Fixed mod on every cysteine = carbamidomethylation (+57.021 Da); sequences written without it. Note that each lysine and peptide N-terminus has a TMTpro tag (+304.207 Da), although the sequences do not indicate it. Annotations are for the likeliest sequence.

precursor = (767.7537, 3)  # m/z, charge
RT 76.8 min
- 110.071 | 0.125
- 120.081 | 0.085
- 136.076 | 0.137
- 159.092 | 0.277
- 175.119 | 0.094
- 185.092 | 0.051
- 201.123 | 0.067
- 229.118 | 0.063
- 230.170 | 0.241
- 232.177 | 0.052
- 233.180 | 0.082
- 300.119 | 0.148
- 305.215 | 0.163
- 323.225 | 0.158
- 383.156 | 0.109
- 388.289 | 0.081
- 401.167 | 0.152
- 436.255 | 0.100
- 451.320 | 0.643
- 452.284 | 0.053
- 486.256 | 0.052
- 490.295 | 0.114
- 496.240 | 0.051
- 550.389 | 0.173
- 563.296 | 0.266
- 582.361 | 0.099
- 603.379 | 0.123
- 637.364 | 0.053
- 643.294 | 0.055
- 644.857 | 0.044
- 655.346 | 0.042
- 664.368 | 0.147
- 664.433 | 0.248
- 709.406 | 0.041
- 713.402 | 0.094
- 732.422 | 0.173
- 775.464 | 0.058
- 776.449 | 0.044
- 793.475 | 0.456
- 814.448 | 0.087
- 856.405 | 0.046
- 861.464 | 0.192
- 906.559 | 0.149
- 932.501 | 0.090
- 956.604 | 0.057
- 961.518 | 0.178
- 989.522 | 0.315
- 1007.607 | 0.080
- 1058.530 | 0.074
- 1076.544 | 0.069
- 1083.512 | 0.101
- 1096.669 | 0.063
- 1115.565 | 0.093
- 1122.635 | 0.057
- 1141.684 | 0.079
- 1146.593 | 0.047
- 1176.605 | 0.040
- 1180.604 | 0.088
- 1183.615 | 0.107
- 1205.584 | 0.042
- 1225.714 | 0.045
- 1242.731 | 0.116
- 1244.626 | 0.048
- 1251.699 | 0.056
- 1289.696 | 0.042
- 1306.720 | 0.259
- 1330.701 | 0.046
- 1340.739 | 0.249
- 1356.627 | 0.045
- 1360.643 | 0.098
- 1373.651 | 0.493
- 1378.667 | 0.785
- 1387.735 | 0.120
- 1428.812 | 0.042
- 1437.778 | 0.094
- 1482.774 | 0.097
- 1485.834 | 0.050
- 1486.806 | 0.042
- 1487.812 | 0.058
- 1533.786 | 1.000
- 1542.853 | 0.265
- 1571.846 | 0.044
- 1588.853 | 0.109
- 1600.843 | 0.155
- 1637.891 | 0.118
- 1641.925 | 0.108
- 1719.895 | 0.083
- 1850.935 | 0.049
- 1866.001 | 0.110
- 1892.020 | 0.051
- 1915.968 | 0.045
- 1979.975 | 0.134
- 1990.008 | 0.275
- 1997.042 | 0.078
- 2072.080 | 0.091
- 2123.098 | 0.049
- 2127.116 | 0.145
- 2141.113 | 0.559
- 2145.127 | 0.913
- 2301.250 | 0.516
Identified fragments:
  120.08 F immonium
  305.22 whole tag
  436.26 b1
  451.32 y1
  582.36 y2
  664.37 b3
  713.40 y3
  814.45 y4
  961.52 y5
  1058.53 y6-H2O
  1076.54 y6
  1096.67 b4
  1205.58 y7
  1225.71 b5
  1340.74 b6
  1487.81 b7
  1588.85 b8
  1637.89 y8
  1719.90 b9
  1850.94 b10
  1866.00 y10
  2301.25 p
Proposed peptide: MLDKEDFTMMK [99%]
Modified residues: only the fixed ones
Precursor mass error: -0.3 ppm
Neutral mass: 2300.239 Da
Order not fixed by the main ion series: L2-D3

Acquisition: Derived from Rattus norvegicus. The sample: material: hippocampus; time: young adult (8 weeks old at start); tmt mix: ethanol gavage and water gavage rats; fraction: 10. Peptides were generated by digestion with trypsin. The instrument was Q Exactive HF.